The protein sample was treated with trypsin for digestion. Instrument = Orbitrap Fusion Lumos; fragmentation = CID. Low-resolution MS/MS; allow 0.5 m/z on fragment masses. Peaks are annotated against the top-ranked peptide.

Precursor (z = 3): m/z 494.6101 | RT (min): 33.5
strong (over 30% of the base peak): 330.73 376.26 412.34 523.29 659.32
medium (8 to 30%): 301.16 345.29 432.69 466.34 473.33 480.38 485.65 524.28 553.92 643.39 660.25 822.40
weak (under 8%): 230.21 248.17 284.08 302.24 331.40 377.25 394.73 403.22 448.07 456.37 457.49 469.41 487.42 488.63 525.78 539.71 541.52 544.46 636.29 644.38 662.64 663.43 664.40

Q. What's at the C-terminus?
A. It is lysine (K).

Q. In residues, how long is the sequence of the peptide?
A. Residue count: 8.

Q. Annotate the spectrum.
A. {"y1": 376.26, "y2": 523.29, "y4 2+": 412.34, "y6 3+": 432.69, "b4": 659.32, "b5": 822.40, "b6 2+": 480.38, "b7 2+": 553.92, "y3-NH3": 643.39, "y1 iso1": 377.25, "y2 iso1": 524.28, "y3-NH3 iso1": 644.38, "b4 iso1": 660.25}

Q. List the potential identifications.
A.
1. ADK[TMT6plex]DYHFK[TMT6plex] (secure)

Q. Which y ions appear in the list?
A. y1, y2, y4 and y6.

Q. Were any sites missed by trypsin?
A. Missed after K3; count 1.